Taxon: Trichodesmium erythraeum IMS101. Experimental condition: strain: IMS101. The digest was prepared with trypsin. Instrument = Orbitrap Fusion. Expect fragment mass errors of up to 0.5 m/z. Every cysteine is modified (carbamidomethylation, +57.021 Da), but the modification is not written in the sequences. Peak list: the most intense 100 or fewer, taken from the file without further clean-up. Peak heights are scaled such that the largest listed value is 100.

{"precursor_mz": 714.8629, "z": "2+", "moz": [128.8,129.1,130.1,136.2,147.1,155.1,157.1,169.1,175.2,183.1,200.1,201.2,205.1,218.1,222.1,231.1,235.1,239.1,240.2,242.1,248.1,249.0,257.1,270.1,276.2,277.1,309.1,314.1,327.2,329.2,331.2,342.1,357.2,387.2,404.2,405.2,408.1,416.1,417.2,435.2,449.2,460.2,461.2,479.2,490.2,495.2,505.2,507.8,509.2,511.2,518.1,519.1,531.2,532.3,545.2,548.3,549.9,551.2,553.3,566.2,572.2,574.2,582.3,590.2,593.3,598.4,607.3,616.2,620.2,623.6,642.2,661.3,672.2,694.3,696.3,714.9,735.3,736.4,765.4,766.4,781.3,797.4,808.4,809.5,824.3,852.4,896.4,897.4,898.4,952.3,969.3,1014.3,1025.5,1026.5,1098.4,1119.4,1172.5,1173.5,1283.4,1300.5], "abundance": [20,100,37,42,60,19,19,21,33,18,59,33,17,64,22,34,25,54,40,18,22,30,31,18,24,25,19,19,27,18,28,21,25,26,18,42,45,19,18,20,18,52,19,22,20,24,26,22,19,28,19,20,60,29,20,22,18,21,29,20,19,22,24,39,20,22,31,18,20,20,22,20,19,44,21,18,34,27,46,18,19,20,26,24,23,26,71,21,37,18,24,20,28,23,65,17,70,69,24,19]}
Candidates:
  KQFEMAYAELAK	confident
Mods: none
Formula: C65H101N15O19S
Error: -0.4 ppm
Intensity explained: 38%
Neutral mass: 1427.711 Da
Peaks accounted for:
147.1 y1
218.1 y2
331.2 y3
460.2 y4
531.2 y5
694.3 y6
765.4 y7
896.4 y8
1025.5 y9
1172.5 y10
1300.5 y11
257.1 b2
404.2 b3
735.3 b6
898.4 b7
1098.4 b9
129.1 y1-H2O
200.1 y2-H2O
239.1 b2-H2O
387.2 b3-NH3
952.3 b8-NH3
505.2 a4
136.2 Imm-Y
461.2 y4 isotope
766.4 y7 isotope
897.4 y8 isotope